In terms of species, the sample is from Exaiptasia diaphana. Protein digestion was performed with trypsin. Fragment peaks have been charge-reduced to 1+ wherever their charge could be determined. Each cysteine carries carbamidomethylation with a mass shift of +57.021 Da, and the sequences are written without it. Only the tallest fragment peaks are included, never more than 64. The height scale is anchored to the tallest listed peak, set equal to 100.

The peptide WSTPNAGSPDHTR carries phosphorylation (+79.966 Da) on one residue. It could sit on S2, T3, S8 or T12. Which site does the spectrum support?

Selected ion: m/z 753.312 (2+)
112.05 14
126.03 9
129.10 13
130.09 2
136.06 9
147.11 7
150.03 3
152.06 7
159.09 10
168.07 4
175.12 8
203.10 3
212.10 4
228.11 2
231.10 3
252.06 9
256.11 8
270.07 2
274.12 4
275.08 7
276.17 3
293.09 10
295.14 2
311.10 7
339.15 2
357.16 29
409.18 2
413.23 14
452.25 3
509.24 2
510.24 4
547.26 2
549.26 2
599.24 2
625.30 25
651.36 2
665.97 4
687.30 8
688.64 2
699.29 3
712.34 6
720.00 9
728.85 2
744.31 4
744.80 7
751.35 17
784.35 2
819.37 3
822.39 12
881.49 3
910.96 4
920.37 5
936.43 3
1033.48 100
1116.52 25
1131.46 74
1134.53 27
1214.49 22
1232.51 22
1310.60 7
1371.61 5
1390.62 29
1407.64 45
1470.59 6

When tested against y2 at 276.17, y3 at 413.23 and y5 at 625.30, the placement at S8 holds and the placement at T12 does not. y8 at 920.37 and y10 at 1131.46 will fit S8 but will not fit T3. The signal assigned to y8 at 920.37, y10 at 1131.46 and y11 at 1232.51 is compatible with S8 and not with S2. Localized to S8: WSTPNAGS(+79.97)PDHTR.

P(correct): 99%
Explained peaks: 159.09 = Imm-W | 175.12 = y1 | 212.10 = internal-PN | 256.11 = b2-H2O | 274.12 = b2 | 276.17 = y2 | 357.16 = b3-H2O | 413.23 = y3 | 510.24 = y4-H2O | 625.30 = y5 | 744.31 = precursor-H2O++ | 744.80 = precursor-NH3++ | 751.35 = y7-H3PO4 | 822.39 = y8-H3PO4 | 920.37 = y8 | 936.43 = y9-H3PO4 | 1033.48 = y10-H3PO4 | 1131.46 = y10 | 1134.53 = y11-H3PO4 | 1214.49 = y11-H2O | 1232.51 = y11